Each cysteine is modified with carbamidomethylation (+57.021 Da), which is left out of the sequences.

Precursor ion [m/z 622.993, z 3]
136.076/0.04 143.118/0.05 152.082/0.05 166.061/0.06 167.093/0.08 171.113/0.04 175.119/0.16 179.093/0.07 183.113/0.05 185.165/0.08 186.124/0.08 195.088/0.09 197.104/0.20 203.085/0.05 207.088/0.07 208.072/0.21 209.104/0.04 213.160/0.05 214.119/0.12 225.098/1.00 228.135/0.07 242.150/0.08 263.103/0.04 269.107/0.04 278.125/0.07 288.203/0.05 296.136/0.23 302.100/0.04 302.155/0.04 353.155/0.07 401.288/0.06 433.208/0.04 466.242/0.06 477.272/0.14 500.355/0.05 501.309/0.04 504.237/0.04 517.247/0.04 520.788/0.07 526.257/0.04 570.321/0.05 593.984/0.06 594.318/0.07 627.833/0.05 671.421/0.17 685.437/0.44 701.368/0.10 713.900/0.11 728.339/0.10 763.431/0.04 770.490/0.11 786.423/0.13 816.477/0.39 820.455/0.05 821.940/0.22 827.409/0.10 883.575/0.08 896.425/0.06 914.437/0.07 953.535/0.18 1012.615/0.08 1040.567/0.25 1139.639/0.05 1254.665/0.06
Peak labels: y1+ at 175.12, y2+ at 288.20, y3+ at 401.29, y4+ at 500.36, y6+ at 685.44, y7+ at 816.48, y8+ at 953.54, y8++ at 477.27, y9+ at 1040.57, y9++ at 520.79, y10+ at 1139.64, y10++ at 570.32, y11+ at 1254.67, y11++ at 627.83, y12++ at 701.37, y14++ at 786.42, y15++ at 821.94, y16+++ at 593.98, b2+ at 225.10, b3+ at 296.14, b4+ at 353.16, b5+ at 466.24, b7+ at 728.34, b8+ at 827.41, b9+ at 914.44, b10++ at 526.26, b2-H2O+ at 207.09, b3-H2O+ at 278.13, b9-H2O+ at 896.43, b10-H2O++ at 517.25, a2+ at 197.10, int(GL-CO) at 143.12, int(GL) at 171.11, int(VI-CO) at 185.17, int(HA) at 209.10, int(VI) at 213.16, int(AGL) at 242.15, int(FD) at 263.10, int(HM) at 269.11, int(GLFD) at 433.21, y16+++ isotope at 594.32
Leading candidate: SHAGLFDVSHMGQVILR (high)
Modifications: none
Elemental formula: C82H131N25O23S
Monoisotopic mass: 1865.9570 Da
Explained intensity: 74%
Backbone bonds with an ion: 15 of 16
Source protein: aminomethyltransferase (Pden_2348, A1B4J4)
Species: Paracoccus denitrificans
Measured neutral mass: 1865.957 Da
Stretches of unproven order: G12-Q13
Another precursor seems to contribute: GAVNVGDELEIVGIRPTK, charge 3, m/z 623.01; its peaks: b3+ at 228.14, y6+ at 671.42, y7+ at 770.49, y8+ at 883.58, y9+ at 1012.62

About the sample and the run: The analysed material came from Paracoccus denitrificans PD1222. Recorded for this sample: strain: PD1222; material: cells; time: mid-exponential phase; extract: SDS lysate, tryptic peptides (SP3). The peptides come from proteins digested with trypsin. Analysis was carried out on Q Exactive.